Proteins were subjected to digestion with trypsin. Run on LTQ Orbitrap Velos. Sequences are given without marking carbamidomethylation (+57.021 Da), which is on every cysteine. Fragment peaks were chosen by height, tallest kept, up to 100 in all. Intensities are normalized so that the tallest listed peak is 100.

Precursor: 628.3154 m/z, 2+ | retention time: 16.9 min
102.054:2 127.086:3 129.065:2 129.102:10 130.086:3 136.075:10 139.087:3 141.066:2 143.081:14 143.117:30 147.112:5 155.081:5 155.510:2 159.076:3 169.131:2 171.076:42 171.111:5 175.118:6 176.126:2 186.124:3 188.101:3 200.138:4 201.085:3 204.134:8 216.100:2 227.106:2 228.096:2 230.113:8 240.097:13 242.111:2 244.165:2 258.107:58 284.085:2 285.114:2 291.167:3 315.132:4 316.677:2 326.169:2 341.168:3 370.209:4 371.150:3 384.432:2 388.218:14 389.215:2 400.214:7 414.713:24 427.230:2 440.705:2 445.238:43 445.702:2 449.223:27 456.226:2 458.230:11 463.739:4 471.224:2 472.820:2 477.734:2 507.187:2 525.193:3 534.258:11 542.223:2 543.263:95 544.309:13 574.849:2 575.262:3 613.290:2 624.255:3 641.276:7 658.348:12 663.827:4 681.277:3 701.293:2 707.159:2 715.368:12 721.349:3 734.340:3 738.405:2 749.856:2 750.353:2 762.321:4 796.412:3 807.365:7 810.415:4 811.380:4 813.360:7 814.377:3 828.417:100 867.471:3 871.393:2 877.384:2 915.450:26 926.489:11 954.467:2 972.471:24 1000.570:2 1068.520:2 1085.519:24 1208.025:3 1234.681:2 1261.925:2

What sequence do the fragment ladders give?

The precursor appears at m/z 628.3154 with charge 2+; its neutral mass is 1254.616 Da.

The y series goes from the C-terminus, and its starting value is water plus a proton (19.018):
y1 147.112: +128.094 = K
y2 204.134: +57.022 = G
y3 291.167: +87.033 = S
y4 388.218: +97.051 = P
y5 445.238: +57.020 = G
y6 544.309: +99.071 = V
y7 658.348: +114.039 = N
y8 715.368: +57.020 = G
y9 828.417: +113.049 = P(+15.99)
y10 915.450: +87.033 = S
y11 972.471: +57.021 = G
y12 1085.519: +113.048 = P(+15.99)
The gap from the last y ion to the whole peptide (MH+) is 170.10, which corresponds to possibly A + V, or G + L/I

What the steps support is [170.10]P[Oxidation]GSP[Oxidation]GNVGPSGK; they leave the rest open.

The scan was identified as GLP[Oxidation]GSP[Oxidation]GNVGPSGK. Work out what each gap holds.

- GL: calculated 170.106, observed 170.10
Total: 1254.620 Da calculated, 1254.616 Da from the precursor.

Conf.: good, 90%
Identified fragments: internal-GP-CO (127.086) | y1-H2O (129.102) | y1-NH3 (130.086) | internal-P[Oxidation]G-CO (143.081) | a2 (143.117) | y1 (147.112) | internal-GP (155.081) | internal-P[Oxidation]G (171.076) | b2 (171.111) | y2-H2O (186.124) | internal-SP[Oxidation] (201.085) | y2 (204.134) | internal-P[Oxidation]GS-H2O (240.097) | internal-GPS (242.111) | internal-P[Oxidation]GS (258.107) | y3 (291.167) | y4-H2O (370.209) | y4 (388.218) | y9++ (414.713) | y5-H2O (427.230) | y5 (445.238) | y10-H2O++ (449.223) | y10++ (458.230) | y11-H2O++ (477.734) | y12-H2O++ (534.258) | internal-P[Oxidation]GSP[Oxidation]GN (542.223) | y12++ (543.263) | y6 (544.309) | y7 (658.348) | y8 (715.368) | y9-H2O (810.415) | y9 (828.417) | y10 (915.450) | y11-H2O (954.467) | y11 (972.471) | y12 (1085.519)